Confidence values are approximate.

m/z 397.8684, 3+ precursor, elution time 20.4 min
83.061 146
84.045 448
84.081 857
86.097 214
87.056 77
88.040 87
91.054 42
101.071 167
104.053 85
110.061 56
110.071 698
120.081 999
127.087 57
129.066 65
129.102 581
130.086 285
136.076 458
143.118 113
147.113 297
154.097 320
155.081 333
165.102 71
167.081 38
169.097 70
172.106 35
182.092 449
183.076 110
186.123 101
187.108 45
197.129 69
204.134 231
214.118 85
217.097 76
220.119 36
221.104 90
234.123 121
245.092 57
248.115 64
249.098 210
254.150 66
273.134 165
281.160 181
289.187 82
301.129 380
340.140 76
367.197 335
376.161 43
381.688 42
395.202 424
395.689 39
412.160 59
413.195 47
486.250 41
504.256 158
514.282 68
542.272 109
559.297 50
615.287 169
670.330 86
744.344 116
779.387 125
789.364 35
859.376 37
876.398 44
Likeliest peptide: QAVNFQHYGK
Probability: 99%
PTMs: none
Elemental formula: C54H78N16O15
Precursor mass error: +0.1 ppm
Bond coverage: 5 of 9
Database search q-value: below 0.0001
Protein match: Master regulator for biofilm formation (BG04_1028, A0A0B6ALG8)
Position in protein: 55-64
Organism: Priestia megaterium
Residues whose order the peaks leave open: Q1-N4, F5-Q6
Matched peaks: 147.113 is y1; 204.134 is y2; 367.197 is y3; 504.256 is y4; 779.387 is y6; 129.102 is y1-H2O; 130.086 is y1-NH3; 186.123 is y2-H2O; 187.108 is y2-NH3; 615.287 is y5-NH3; 876.398 is y7-NH3; 182.092 is b2-H2O; 183.076 is b2-NH3; 281.160 is b3-H2O; 395.202 is b4-H2O; 542.272 is b5-H2O; 670.330 is b6-H2O; 101.071 is a1; 172.106 is a2; 214.118 is internal-VN; 273.134 is internal-HY-CO; 301.129 is internal-HY; 413.195 is internal-FQH; 84.045 is Imm-Q-NH3; 84.081 is Imm-K-NH3; 87.056 is Imm-N; 110.071 is Imm-H; 120.081 is Imm-F; 136.076 is Imm-Y

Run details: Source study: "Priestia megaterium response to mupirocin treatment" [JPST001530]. Source organism: Priestia megaterium NBRC 15308 = ATCC 14581. Protease for the digest: trypsin. The data come from Q Exactive.